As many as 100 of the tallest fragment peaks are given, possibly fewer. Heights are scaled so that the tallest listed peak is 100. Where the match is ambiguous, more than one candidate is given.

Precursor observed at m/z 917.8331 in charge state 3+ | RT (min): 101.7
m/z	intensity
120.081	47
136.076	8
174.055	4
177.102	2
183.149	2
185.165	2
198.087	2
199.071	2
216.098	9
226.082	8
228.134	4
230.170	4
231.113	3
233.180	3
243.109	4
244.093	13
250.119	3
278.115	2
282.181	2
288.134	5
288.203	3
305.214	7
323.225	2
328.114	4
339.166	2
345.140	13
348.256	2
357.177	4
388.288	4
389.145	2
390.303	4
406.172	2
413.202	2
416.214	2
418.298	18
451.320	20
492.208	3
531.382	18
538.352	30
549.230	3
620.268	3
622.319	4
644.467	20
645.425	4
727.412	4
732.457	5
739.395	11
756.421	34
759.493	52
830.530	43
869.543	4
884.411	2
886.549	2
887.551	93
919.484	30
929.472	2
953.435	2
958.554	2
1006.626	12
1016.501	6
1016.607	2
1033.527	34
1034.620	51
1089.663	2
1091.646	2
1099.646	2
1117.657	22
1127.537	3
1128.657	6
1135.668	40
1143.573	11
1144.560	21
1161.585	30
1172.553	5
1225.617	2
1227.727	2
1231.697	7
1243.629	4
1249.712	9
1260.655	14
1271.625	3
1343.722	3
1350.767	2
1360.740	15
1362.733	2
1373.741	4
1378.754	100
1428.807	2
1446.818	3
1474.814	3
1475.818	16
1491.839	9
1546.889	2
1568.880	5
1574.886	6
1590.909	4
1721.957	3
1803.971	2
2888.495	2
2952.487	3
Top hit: (tmtpro)-ILLDAGFTNELVQNYW(diox)SK(tmtpro), 0.90
Modified residues: a TMTpro tag on the N-terminus, dioxidation on W16 and a TMTpro tag on K18 | Calculated monoisotopic mass: 2750.4776 Da | Precursor mass error: -0.1 ppm | Intensity explained: 86% | Bond coverage: 17 of 17 | Source protein: Voltage-dependent calcium channel subunit alpha-2/delta-1 (Cacna2d1, P54290) | Residues: 693-710 | Neutral mass: 2750.477 Da | Residues whose order the peaks leave open: none
Peak assignments: 451.320 is y(1), 538.352 is y(2), 756.421 is y(3), 919.484 is y(4), 1033.527 is y(5), 1161.585 is y(6), 1260.655 is y(7), 1373.741 is y(8), 418.298 is b(1), 531.382 is b(2), 644.467 is b(3), 759.493 is b(4), 830.530 is b(5), 887.551 is b(6), 1034.620 is b(7), 1135.668 is b(8), 1249.712 is b(9), 1378.754 is b(10), 1491.839 is b(11), 1590.909 is b(12), 739.395 is y(3)-NH3, 1016.501 is y(5)-NH3, 1143.573 is y(6)-H2O, 1144.560 is y(6)-NH3, 1243.629 is y(7)-NH3, 622.319 is y(7)-NH3++, 869.543 is b(6)-H2O, 1016.607 is b(7)-H2O, 1117.657 is b(8)-H2O, 1231.697 is b(9)-H2O, 1360.740 is b(10)-H2O, 1474.814 is b(11)-NH3, 390.303 is a(1), 1006.626 is a(7), 1350.767 is a(10), 198.087 is internal TN-H2O, 216.098 is internal TN, 226.082 is internal NE-H2O, 228.134 is internal VQ, 243.109 is internal QN, 244.093 is internal NE, 250.119 is internal NY-CO, 278.115 is internal NY, 339.166 is internal NEL-H2O, 345.140 is internal TNE, 357.177 is internal NEL, 406.172 is internal QNY, 492.208 is internal FTNE, 120.081 is immonium F, 136.076 is immonium Y, 305.214 is intact tag

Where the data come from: The biological material was derived from Rattus norvegicus. Sample conditions: material: hippocampus; time: aged (70 weeks old at start); tmt mix: ethanol gavage and water gavage rats; fraction: 5. The peptides result from digestion with trypsin. The mass spectrometer was Q Exactive HF.